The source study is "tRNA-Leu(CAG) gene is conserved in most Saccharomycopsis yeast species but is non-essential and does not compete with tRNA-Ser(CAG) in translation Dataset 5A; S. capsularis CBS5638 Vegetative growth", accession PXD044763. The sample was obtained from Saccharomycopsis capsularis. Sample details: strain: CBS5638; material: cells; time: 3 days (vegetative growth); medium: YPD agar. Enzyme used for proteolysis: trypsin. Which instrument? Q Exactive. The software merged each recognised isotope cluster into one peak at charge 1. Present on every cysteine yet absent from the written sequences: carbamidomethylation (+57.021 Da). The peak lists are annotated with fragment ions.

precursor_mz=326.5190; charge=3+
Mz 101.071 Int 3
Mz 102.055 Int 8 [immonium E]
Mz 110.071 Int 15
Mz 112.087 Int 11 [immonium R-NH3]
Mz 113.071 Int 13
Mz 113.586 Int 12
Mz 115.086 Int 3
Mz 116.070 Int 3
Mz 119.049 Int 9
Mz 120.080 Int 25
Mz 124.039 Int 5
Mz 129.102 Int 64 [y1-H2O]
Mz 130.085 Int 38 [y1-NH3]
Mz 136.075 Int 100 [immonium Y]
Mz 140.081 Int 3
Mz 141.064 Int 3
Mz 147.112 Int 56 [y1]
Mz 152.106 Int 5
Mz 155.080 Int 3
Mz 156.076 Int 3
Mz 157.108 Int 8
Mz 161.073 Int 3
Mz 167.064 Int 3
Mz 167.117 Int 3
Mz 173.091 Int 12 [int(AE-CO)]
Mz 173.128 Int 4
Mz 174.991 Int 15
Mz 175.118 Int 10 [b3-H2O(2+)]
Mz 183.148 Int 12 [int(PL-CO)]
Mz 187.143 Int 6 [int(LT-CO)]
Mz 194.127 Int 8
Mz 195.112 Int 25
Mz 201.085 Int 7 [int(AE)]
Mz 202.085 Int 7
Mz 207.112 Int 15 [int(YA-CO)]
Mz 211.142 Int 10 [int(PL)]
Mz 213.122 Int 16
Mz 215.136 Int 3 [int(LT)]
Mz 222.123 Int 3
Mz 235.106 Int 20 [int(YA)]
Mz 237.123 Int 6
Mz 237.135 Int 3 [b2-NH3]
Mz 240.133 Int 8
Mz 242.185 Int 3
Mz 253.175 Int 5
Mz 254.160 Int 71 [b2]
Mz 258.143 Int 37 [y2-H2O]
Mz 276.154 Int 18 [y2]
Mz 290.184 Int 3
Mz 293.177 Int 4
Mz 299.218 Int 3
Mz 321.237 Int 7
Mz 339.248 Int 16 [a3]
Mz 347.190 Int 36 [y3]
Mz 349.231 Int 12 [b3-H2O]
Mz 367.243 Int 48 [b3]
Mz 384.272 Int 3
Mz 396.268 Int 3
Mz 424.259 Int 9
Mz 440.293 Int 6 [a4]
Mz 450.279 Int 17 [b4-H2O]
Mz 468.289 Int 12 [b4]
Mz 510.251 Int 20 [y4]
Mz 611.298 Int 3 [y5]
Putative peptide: RPLTYAEK (99%)
Modified residues: none
Molecular formula: C44H72N12O13
Mass error: +1.0 ppm
Intensity explained: 73%
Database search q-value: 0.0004
Source protein: Aconitate hydratase, mitochondrial (DASC09_030410, A0AAV5QMB7)
Protein positions: 62-69
Measured neutral mass: 976.535 Da